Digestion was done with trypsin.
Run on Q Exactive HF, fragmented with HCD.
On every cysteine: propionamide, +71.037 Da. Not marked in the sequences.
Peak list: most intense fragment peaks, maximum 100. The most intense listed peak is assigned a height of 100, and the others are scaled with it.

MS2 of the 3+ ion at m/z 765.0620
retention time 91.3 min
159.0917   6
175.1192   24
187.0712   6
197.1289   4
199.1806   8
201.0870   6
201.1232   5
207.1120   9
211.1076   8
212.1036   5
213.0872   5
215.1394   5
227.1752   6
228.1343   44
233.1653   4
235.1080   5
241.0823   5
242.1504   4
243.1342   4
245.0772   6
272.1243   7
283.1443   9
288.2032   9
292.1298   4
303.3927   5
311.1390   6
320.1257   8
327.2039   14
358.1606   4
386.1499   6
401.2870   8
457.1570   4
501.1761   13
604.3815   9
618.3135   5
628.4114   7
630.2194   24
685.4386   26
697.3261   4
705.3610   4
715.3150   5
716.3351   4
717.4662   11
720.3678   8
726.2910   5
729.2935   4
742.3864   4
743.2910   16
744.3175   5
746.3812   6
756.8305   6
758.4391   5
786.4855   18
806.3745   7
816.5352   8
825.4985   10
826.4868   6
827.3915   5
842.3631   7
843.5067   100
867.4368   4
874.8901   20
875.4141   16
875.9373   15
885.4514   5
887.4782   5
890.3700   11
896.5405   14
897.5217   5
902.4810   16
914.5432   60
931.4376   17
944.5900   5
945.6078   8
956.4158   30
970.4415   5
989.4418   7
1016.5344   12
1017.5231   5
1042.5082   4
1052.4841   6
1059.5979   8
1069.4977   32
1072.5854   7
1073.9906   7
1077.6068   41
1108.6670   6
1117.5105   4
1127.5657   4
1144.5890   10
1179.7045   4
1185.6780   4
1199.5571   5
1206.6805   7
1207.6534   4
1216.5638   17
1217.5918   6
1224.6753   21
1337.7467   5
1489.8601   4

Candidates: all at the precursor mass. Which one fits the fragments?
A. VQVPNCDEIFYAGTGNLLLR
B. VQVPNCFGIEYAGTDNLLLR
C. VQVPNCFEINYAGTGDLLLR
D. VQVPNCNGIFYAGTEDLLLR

Option A: VQVPNCDEIFYAGTGNLLLR.

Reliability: high
Peak identities: 175.1192 [y_1], 197.1289 [int(VP)], 199.1806 [int(LL-CO)], 207.1120 [int(YA-CO)], 211.1076 [b_2-NH3], 212.1036 [int(PN)], 215.1394 [int(EI-CO)], 227.1752 [int(LL)], 228.1343 [b_2], 235.1080 [int(YA)], 243.1342 [int(EI)], 245.0772 [int(DE)], 283.1443 [int(FY-CO)], 288.2032 [y_2], 292.1298 [int(YAG)], 311.1390 [int(FY)], 327.2039 [b_3], 358.1606 [int(DEI)], 386.1499 [int(PNC)], 401.2870 [y_3], 501.1761 [int(PNCD)], 628.4114 [y_5], 630.2194 [int(PNCDE)], 685.4386 [y_6], 786.4855 [y_7], 825.4985 [y_8-H2O], 826.4868 [y_8-NH3], 843.5067 [y_8], 896.5405 [y_9-H2O], 897.5217 [y_9-NH3], 914.5432 [y_9], 956.4158 [b_8], 1059.5979 [y_10-H2O], 1069.4977 [b_9], 1077.6068 [y_10], 1207.6534 [y_11-NH3], 1216.5638 [b_10], 1224.6753 [y_11], 1337.7467 [y_12]